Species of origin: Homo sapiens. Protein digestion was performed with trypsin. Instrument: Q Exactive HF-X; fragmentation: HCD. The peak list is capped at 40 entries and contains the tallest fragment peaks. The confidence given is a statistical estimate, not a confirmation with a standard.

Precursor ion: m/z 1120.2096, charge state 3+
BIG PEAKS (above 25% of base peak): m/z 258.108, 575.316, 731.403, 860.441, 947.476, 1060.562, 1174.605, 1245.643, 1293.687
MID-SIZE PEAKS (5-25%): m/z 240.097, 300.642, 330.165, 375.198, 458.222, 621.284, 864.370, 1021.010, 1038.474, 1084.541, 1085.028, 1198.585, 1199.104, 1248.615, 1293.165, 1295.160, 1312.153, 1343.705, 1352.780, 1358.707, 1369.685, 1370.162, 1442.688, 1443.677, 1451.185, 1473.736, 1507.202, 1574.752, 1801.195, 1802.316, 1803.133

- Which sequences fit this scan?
  SLEQYDQVLDGAHGASLTDLANLSEGVSLAER (prob. 0.90)

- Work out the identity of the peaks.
  947.476: y9
731.403: y7
1174.605: y11
1245.643: y12
1060.562: y10
575.316: y5
860.441: y8
258.108: internal EQ
1369.685: y27^2+
330.165: b3
458.222: b4
1198.585: y24^2+
240.097: internal EQ-H2O
621.284: b5
1084.541: y22^2+
1473.736: y14
375.198: y3
864.370: b7
1358.707: y13
1312.153: y26^2+
1442.688: y28-NH3^2+

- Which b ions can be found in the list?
  b3, b4, b5 and b7.

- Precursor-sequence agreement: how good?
  Referenced to the computed m/z of 1120.2181, the error is -7.6 ppm.

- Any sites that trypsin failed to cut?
  None.